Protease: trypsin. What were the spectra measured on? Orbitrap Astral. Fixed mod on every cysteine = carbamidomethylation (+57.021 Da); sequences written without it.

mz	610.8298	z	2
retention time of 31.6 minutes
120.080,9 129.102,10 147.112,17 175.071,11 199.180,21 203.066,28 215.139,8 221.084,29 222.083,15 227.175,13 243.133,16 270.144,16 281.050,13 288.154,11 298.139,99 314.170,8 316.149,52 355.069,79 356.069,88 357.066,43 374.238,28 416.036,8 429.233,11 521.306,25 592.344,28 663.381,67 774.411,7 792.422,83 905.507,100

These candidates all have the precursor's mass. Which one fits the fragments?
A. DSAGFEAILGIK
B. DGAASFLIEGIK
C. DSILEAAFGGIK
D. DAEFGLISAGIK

Pick C, DSILEAAFGGIK. Per candidate, the matched b and y ions number 2 for A, 1 for B, 10 for C and 1 for D.

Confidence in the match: 99%
Annotation:
- y9, 905.507
- b3-H2O, 298.139
- y8, 792.422
- y7, 663.381
- b3, 316.149
- b2, 203.066
- y4, 374.238
- y6, 592.344
- y5, 521.306
- internal-IL-CO, 199.180
- y1, 147.112
- internal-LE, 243.133
- internal-IL, 227.175
- a2, 175.071
- b4, 429.233
- a3, 288.154
- y1-H2O, 129.102
- imm(F), 120.080
- internal-LE-CO, 215.139
- internal-LEA, 314.170
- y8-H2O, 774.411